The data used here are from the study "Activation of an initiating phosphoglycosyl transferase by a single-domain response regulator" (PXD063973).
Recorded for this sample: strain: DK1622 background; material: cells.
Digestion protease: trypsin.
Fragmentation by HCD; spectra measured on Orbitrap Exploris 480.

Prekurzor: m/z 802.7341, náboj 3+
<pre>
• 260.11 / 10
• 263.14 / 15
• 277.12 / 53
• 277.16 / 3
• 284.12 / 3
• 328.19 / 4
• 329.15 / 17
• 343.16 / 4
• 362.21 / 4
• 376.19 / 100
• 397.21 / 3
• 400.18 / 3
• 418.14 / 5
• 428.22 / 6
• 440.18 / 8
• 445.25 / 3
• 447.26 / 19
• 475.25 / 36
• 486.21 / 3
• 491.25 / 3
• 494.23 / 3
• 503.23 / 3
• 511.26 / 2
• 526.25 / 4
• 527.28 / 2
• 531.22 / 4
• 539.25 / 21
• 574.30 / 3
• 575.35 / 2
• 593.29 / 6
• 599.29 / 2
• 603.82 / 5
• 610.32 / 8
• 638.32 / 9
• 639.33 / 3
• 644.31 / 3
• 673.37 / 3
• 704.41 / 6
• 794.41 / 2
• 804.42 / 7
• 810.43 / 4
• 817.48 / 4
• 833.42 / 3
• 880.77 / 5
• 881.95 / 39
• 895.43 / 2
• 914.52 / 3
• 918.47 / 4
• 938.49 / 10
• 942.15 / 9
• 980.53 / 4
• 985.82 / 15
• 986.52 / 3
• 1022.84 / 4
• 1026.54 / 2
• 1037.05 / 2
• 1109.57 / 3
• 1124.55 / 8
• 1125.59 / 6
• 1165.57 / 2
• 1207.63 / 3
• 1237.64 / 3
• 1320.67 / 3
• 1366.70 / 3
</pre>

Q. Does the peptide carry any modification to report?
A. The answer is no.

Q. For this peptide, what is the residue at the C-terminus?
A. That is arginine (R).

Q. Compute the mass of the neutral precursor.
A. Subtract 1.00728 from the m/z and multiply the result by 3: 2405.180 Da.

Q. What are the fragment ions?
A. 284.12 -> internal-PGE; 329.15 -> internal-EAQ; 343.16 -> internal-NDL; 397.21 -> y7-NH3^2; 400.18 -> internal-EAQA; 418.14 -> b4; 428.22 -> y4-NH3; 445.25 -> y4; 503.23 -> a5; 526.25 -> internal-PGEIE; 531.22 -> b5; 574.30 -> y5; 610.32 -> y10-H2O^2; 639.33 -> internal-PGEIEI; 644.31 -> b6; 673.37 -> y6; 810.43 -> y7; 833.42 -> y14^2; 881.95 -> y15^2; 938.49 -> y8; 986.52 -> y17-NH3^2; 1109.57 -> y19^2; 1124.55 -> y9; 1237.64 -> y10; 1366.70 -> y11

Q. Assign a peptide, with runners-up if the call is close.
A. GMNDLLPGEIEIWQHVEAQAR, 99%